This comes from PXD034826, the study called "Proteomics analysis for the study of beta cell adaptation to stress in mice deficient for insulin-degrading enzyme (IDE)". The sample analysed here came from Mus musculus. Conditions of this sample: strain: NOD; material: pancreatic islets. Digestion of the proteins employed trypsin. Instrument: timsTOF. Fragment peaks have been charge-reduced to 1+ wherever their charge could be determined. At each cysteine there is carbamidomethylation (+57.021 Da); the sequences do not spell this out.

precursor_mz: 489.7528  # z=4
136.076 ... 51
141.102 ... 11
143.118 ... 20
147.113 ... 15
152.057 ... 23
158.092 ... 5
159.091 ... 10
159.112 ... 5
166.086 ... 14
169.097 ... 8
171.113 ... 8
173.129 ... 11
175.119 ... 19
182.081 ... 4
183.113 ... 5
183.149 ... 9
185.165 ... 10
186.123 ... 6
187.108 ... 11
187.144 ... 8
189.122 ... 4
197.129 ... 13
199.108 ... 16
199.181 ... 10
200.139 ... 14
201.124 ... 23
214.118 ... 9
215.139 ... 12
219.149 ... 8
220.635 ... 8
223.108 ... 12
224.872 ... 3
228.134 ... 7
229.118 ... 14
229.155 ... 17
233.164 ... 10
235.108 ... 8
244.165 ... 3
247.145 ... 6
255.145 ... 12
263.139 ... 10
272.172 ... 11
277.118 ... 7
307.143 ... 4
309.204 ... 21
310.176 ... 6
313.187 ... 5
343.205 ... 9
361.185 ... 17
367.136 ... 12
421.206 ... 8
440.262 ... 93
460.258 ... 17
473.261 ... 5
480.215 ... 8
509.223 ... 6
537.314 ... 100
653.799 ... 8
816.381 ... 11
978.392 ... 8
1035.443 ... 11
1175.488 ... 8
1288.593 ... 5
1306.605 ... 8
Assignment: DNHLLGTFDLTGIPPAPR with a sodium ion in place of a proton (+21.982 Da); the site is not settled
Match probability: 90%
Protein match: Endoplasmic reticulum chaperone BiP (Hspa5, P20029) | Neutral mass: 1954.982 Da
Peak assignments: {"158.092": "y1-NH3", "175.119": "y1", "220.635": "y4²⁺", "255.145": "y2-NH3", "272.172": "y2", "343.205": "y3", "367.136": "b3", "440.262": "y4", "480.215": "b4", "509.223": "b9-H2O²⁺", "537.314": "y5", "653.799": "b12²⁺", "1035.443": "b9", "1288.593": "b12-H2O", "1306.605": "b12"}